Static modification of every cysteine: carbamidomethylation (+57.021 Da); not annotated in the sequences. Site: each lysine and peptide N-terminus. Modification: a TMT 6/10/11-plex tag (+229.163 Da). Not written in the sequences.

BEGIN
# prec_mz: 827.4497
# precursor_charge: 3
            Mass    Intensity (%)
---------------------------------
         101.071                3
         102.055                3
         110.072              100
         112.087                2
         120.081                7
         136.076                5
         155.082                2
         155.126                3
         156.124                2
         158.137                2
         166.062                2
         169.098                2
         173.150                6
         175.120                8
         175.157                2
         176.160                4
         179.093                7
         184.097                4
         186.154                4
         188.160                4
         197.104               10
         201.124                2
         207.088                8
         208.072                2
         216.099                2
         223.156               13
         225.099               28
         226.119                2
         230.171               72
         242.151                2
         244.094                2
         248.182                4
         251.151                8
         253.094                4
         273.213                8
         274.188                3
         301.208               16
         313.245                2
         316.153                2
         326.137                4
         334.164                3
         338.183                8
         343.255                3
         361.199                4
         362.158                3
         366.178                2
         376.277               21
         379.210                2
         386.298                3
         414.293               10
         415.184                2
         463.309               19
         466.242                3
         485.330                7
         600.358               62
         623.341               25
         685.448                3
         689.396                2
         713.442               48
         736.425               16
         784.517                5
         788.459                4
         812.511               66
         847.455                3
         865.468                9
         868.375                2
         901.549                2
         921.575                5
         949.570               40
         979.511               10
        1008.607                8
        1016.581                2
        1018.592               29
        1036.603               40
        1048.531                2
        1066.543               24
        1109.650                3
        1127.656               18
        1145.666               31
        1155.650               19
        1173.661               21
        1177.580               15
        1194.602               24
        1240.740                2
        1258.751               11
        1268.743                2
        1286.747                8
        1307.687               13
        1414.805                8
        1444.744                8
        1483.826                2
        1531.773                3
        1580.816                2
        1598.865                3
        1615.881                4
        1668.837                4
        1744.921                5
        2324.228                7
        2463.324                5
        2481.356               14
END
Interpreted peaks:
376.277: y1
463.309: y2
623.341: y3
736.425: y4
865.468: y5
979.511: y6
1066.543: y7
1194.602: y8
1307.687: y9
1444.744: y10
1531.773: y11
1668.837: y12
301.208: b1
414.293: b2
485.330: b3
600.358: b4
713.442: b5
812.511: b6
949.570: b7
1036.603: b8
1173.661: b9
1286.747: b10
1414.805: b11
1615.881: b13
1744.921: b14
223.156: y2-H2O(2+)
847.455: y5-H2O
1048.531: y7-H2O
1177.580: y8-NH3
1018.592: b8-H2O
1155.650: b9-H2O
1268.743: b10-H2O
1483.826: b12-H2O
1598.865: b13-NH3
273.213: a1
386.298: a2
685.448: a5
784.517: a6
921.575: a7
1008.607: a8
1145.666: a9
1258.751: a10
197.104: internal-HS-CO
207.088: internal-HS-H2O
216.099: internal-QS
225.099: internal-HS
242.151: internal-IQ
244.094: internal-NE
251.151: internal-HI
338.183: internal-SHI
362.158: internal-HSH
379.210: internal-HIQ
466.242: internal-SHIQ
101.071: immonium Q
102.055: immonium E
110.072: immonium H
230.171: cleaved tag
First choice: ALADLVHSHIQSNELCSK, secure
Modifications: only the fixed ones
Chemical formula: C101[13C]8H180N28[15N]2O33S
Calculated monoisotopic mass: 2479.3259 Da
Error: +0.6 ppm
Bonds covered: 17 of 17
Source protein: Ferrochelatase, mitochondrial (FECH, P22830)
Position in protein: 380-397
Organism: Homo sapiens
Residues whose order the peaks leave open: none

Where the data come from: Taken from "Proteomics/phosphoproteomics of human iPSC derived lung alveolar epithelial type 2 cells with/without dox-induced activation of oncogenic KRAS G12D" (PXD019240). The sample was prepared from Homo sapiens. Human iPSC-derived alveolar epithelial type 2 cells (iAEC2s) engineered with a doxycycline-inducible oncogenic KRAS G12D cassette were used to model the earliest events of lung adenocarcinoma initiation. Dox-exposed and vehicle-exposed cells were compared by TMT-labelled deep proteomics and phosphoproteomics; all eight samples were pooled in one TMT set, so every run holds both conditions. Enzyme: trypsin. Measurements were performed with Q Exactive HF-X as the instrument. The peak lists were processed by MaxQuant, which moves fragments of known charge to their 1+ m/z.